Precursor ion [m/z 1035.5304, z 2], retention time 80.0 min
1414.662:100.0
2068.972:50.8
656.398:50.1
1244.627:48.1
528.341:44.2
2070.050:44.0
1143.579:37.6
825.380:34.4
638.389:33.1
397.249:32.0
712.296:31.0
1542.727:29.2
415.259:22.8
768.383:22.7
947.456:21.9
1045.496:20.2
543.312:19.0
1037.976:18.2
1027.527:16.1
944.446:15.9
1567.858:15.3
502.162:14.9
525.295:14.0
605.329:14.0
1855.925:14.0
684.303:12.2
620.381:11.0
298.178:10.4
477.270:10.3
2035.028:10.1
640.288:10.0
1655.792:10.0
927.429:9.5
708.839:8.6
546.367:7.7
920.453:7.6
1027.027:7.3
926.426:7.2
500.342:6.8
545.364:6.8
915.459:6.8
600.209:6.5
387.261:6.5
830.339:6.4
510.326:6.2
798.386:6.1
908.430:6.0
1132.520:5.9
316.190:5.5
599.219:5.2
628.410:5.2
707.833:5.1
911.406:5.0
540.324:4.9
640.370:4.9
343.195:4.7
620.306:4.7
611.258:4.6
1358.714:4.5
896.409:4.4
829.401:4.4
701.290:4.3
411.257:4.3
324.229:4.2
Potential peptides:
1. ITTVLQPC(pam)DLFYQTTQK, 0.99
Modified residues: propionamide on C8
Formula: C93H148N22O29S
Calculated mass: 2069.0503 Da
Precursor mass error: -2.0 ppm
Bonds covered: 10 of 16
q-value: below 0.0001
Species: Homo sapiens
Measured neutral mass: 2069.046 Da
Order not fixed by the main ion series: I1-T2, P7-C8, D9-L10, T14-K17
Annotation: y4 477.270 | y5 605.329 | y6 768.383 | y7 915.459 | y9 1143.579 | y11 1414.662 | y11²⁺ 707.833 | y12 1542.727 | y13 1655.792 | y15 1855.925 | b3 316.190 | b4 415.259 | b5 528.341 | b6 656.398 | b3-H2O 298.178 | b4-H2O 397.249 | b5-H2O 510.326 | b6-H2O 638.389 | a4 387.261 | a5 500.342 | p-NH3²⁺ 1027.027 | p 2070.050 | p-NH3²⁺+i 1027.527

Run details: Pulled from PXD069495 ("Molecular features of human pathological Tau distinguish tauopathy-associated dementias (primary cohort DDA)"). The sample was sourced from Homo sapiens. Sample conditions: material: cerebral cortex; clinical group: Alzheimer disease; extract: sarkosyl-insoluble fraction. Proteolytic enzyme: trypsin. The instrument was timsTOF Pro.